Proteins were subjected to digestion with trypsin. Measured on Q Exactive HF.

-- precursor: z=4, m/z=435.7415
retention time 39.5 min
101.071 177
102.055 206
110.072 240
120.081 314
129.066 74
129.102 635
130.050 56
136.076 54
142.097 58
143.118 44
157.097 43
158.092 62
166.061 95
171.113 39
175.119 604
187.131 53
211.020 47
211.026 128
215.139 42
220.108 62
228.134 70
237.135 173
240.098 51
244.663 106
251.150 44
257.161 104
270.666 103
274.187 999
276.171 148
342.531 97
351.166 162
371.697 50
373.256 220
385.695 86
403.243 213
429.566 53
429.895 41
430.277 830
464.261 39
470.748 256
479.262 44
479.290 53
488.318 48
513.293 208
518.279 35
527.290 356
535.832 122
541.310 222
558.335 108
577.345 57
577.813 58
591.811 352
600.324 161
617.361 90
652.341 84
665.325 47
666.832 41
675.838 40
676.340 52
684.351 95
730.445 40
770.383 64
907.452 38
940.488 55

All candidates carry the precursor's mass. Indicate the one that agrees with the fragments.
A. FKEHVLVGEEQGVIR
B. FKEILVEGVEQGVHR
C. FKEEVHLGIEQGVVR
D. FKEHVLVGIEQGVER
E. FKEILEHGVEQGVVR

FKEEVHLGIEQGVVR, labeled C. Match counts for b and y ions: 2 for A, 3 for B, 14 for C, 2 for D and 10 for E.

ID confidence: 98%
What each peak is: 175.119: y(1) | 274.187: y(2) | 373.256: y(3) | 187.131: y(3)++ | 430.277: y(4) | 558.335: y(5) | 276.171: b(2) | 770.383: b(6) | 385.695: b(6)++ | 940.488: b(8) | 470.748: b(8)++ | 527.290: b(9)++ | 591.811: b(10)++ | 684.351: b(12)++ | 158.092: y(1)-NH3 | 257.161: y(2)-NH3 | 541.310: y(5)-NH3 | 675.838: b(12)-NH3++ | 129.102: internal-GV-CO | 143.118: internal-LG-CO | 157.097: internal-GV | 171.113: internal-LG | 237.135: internal-VH | 251.150: internal-HL | 479.262: internal-EVHL | 101.071: imm Q | 102.055: imm E | 110.072: imm H | 120.081: imm F | 676.340: b(12)-NH3++ M+1